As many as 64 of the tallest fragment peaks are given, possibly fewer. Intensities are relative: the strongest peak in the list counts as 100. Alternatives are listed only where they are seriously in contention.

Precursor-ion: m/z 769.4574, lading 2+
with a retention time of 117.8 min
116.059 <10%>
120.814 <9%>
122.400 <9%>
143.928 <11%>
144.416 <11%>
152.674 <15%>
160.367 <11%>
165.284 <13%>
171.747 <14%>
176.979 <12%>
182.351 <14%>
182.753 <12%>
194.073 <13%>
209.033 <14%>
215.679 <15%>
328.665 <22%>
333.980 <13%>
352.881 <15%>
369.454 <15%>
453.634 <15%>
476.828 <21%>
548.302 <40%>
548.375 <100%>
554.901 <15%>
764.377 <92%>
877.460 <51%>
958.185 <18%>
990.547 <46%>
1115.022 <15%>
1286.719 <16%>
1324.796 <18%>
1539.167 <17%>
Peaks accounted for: 548.375 -> y2, 548.302 -> b3, 764.377 -> b5, 877.460 -> b6, 990.547 -> b7
Ranked matches:
  [TMTpro]-GADTDLLPK[TMTpro] (near certain)
Modified residues: a TMTpro tag on the N-terminus and a TMTpro tag on K9
Elemental formula: C56[13C]14H118N12[15N]4O21
Monoisotopic mass: 1536.9009 Da
Error: -0.4 ppm
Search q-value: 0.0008
Neutral mass: 1536.900 Da

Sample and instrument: Taxonomy: Mus musculus. Experimental condition: strain: Ts65Dn x B6C3F1 offspring; material: cerebral cortex synaptic fraction; extract: Triton-insoluble synaptic fraction. Digest: trypsin. Acquisition instrument: Orbitrap Fusion.